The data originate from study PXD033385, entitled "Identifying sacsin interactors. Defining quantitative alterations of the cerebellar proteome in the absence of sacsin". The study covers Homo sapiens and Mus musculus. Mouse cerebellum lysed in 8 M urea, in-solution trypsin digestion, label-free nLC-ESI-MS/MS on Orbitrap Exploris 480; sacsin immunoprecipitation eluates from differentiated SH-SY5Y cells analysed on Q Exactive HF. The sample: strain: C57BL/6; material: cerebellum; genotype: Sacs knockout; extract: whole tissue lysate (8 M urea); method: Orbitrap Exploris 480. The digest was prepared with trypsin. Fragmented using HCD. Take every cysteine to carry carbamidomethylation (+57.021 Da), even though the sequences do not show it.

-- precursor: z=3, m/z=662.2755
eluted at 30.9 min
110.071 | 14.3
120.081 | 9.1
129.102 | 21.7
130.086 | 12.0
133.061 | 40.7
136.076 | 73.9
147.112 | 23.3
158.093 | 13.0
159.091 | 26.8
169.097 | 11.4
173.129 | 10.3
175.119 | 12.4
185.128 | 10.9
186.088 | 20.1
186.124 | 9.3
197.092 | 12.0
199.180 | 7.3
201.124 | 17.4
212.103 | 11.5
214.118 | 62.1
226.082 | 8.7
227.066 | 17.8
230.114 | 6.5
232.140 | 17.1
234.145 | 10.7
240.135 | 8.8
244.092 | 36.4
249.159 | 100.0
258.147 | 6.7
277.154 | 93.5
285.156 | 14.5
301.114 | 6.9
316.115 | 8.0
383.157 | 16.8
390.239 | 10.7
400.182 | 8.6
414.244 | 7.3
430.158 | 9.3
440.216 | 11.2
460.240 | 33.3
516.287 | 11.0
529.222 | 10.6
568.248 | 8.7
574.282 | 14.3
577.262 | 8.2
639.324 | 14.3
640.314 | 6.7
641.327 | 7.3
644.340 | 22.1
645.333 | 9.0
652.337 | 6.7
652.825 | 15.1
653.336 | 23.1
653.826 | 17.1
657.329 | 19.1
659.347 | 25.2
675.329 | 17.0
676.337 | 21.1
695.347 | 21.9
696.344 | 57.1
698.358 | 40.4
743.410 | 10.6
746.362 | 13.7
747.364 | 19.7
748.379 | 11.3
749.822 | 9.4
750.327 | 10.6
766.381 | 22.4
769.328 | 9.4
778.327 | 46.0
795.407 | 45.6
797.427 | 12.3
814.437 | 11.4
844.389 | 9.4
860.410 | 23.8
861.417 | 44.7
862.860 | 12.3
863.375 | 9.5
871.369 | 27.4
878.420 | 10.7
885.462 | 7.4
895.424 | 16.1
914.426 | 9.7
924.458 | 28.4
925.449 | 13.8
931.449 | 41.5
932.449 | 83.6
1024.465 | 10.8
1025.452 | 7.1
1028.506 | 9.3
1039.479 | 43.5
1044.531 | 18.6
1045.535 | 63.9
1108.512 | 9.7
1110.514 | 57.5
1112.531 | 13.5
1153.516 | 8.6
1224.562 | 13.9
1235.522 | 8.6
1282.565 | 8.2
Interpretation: DQWGSEEEEEAGGYRDK (firm, 99%)
Modifications: none | Elemental formula: C82H117N23O35 | Precursor error: -1.8 ppm | Bond coverage: 10 of 16 | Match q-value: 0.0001 | Organism: Mus musculus
Matched peaks: 129.102 = y1-H2O, 130.086 = y1-NH3, 136.076 = immonium Y, 147.112 = y1, 159.091 = immonium W, 186.088 = internal AGG, 226.082 = b2-H2O, 227.066 = b2-NH3, 244.092 = b2, 568.248 = y10-H2O++, 577.262 = y10++, 695.347 = y6, 748.379 = y7-H2O, 749.822 = y13++, 750.327 = y13++ isotope, 766.381 = y7, 769.328 = y14-H2O++, 778.327 = y14++, 862.860 = y15-NH3++, 871.369 = y15++, 895.424 = y8, 1024.465 = y9, 1153.516 = y10, 1282.565 = y11